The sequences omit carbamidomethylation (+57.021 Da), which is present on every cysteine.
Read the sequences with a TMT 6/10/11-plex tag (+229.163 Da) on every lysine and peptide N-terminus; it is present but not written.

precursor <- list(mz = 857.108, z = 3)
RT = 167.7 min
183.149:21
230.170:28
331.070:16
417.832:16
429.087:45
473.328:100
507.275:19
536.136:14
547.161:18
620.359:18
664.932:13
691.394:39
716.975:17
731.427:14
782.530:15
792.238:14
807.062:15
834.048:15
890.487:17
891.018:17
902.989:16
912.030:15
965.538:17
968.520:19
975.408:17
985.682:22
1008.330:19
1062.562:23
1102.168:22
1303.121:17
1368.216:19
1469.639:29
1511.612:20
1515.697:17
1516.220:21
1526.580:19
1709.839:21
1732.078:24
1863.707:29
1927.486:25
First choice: YNLALEEDCMFGDPIVPK (0.90)
Modified residues: only the fixed ones | Share of listed intensity explained: 27% | Bond coverage: 6 of 17 | Observed mass: 2568.302 Da | Stretches of unproven order: Y1-N2, L5-E7, D8-D13, P14-V16, P17-K18
Marked peaks:
473.328: y2
691.394: b4
230.170: whole tag
1062.562: b7
507.275: b2
620.359: b3
782.530: y5

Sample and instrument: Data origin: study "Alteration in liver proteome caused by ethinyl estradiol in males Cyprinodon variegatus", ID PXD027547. The sample originates from Cyprinodon variegatus. Experimental condition: run type: fraction series; material: liver; sex: male; TMT mix: 5 ethinyl estradiol 100 ng/L pools and 5 solvent control (DMSO) pools; time: 7 days exposure. Digestion protease: trypsin. Mass spectrometer: LTQ Orbitrap Elite.